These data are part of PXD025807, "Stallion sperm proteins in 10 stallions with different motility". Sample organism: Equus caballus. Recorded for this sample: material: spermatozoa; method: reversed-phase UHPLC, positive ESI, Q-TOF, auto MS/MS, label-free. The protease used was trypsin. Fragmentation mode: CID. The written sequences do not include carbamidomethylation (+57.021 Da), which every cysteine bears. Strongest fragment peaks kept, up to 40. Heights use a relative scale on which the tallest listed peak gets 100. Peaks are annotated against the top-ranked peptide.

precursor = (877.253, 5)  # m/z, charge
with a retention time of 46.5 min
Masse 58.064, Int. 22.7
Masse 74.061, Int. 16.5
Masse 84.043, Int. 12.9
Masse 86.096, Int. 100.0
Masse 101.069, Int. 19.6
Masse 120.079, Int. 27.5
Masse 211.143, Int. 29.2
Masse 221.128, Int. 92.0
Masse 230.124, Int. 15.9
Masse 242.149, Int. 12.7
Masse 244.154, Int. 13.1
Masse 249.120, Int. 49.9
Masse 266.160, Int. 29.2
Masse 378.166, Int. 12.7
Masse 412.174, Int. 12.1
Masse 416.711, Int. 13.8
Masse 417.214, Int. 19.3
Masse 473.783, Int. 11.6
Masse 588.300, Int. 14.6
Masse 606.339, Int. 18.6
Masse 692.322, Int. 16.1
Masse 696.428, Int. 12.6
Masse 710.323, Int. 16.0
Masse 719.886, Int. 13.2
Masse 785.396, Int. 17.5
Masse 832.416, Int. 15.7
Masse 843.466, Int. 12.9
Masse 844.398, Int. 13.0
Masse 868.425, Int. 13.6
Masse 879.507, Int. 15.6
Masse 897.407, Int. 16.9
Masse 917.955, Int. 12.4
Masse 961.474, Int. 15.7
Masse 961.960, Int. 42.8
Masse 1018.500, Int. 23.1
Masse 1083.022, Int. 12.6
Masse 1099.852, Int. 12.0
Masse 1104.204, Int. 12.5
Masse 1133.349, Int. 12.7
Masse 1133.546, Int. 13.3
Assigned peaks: y1++ +K (74.06), y14++ (844.40), y15++ +F (917.96), y16++ +S (961.47), b2 +TF (249.12), b3 +E (378.17), b5 +PL (588.30), b7 +PF (832.42), y2-H2O (266.16), a2 (221.13), int PL (211.14), int LQ (242.15), imm. E-H2O (84.04), imm. L/I (86.10), imm. F (120.08)
Peptide: TFEPLPFLQFINLGCNLLTELSFGTFQAWHGMQFLHK
Match confidence: weak, 60%
Observed mass: 4381.229 Da